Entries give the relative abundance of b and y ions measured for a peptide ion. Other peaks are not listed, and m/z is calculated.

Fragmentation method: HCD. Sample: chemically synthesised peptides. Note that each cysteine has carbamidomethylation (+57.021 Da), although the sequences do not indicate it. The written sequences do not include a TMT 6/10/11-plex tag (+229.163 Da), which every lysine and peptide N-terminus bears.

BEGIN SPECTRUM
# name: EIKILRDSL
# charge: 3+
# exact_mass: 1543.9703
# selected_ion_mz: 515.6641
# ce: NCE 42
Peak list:
132.102,16 [y1]
219.134,11 [y2]
334.161,1 [y3]
359.213,40 [b1]
415.281,100 [b3 2+]
471.823,91 [b4 2+]
490.262,12 [y4]
528.365,42 [b5 2+]
537.348,32 [y7 2+]
593.890,25 [y8 2+]
603.346,11 [y5]
716.430,11 [y6]
829.555,2 [b3]
1073.688,2 [y7]
END SPECTRUM

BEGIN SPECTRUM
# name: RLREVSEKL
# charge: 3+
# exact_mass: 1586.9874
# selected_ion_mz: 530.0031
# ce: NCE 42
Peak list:
132.102,9 [y1]
193.639,13 [b1 2+]
328.232,75 [b3 2+]
353.221,8 [y4 2+]
386.271,32 [b1]
392.753,19 [b4 2+]
442.287,8 [b5 2+]
485.803,8 [b6 2+]
489.360,98 [y2]
499.355,13 [b2]
545.327,17 [y7 2+]
550.325,66 [b7 2+]
601.869,32 [y8 2+]
618.402,38 [y3]
705.434,100 [y4]
804.503,47 [y5]
933.545,25 [y6]
1099.642,17 [b7]
END SPECTRUM

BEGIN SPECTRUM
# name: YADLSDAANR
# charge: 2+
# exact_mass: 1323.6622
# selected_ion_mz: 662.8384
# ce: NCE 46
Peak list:
175.119,68 [y1]
289.162,9 [y2]
317.151,2 [y6 2+]
360.199,8 [y3]
393.234,35 [b1]
431.236,90 [y4]
464.271,18 [b2]
546.263,5 [y5]
579.298,100 [b3]
633.295,4 [y6]
692.382,16 [b4]
746.379,24 [y7]
779.414,7 [b5]
861.406,3 [y8]
894.441,38 [b6]
932.443,4 [y9]
965.478,4 [b7]
END SPECTRUM

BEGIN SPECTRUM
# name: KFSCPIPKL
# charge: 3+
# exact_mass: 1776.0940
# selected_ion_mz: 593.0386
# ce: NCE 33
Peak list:
293.710,6 [y3 2+]
294.218,4 [b1 2+]
367.752,5 [b2 2+]
398.778,1 [y5 2+]
411.268,11 [b3 2+]
478.794,1 [y6 2+]
489.360,3 [y2]
491.283,53 [b4 2+]
539.810,16 [b5 2+]
586.413,100 [y3]
587.428,21 [b1]
595.844,8 [y8 2+]
596.352,82 [b6 2+]
699.497,4 [y4]
796.549,15 [y5]
821.529,2 [b3]
956.580,2 [y6]
981.559,3 [b4]
1043.612,1 [y7]
1190.681,2 [y8]
1191.696,7 [b6]
END SPECTRUM

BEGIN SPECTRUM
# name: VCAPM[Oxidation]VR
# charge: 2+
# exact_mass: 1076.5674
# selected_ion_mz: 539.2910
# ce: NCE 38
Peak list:
175.119,86 [y1]
274.187,16 [y2]
329.239,41 [b1]
489.269,34 [b2]
518.276,9 [y4]
560.306,100 [b3]
657.359,8 [b4]
749.343,19 [y6]
804.395,18 [b5]
903.463,6 [b6]
END SPECTRUM

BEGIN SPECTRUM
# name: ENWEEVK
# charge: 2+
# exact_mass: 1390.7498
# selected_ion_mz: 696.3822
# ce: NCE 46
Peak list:
359.213,100 [b1]
376.276,70 [y1]
473.256,95 [b2]
475.344,39 [y2]
604.387,22 [y3]
659.335,37 [b3]
733.429,16 [y4]
788.378,50 [b4]
917.420,37 [b5]
919.509,5 [y5]
1016.489,4 [b6]
END SPECTRUM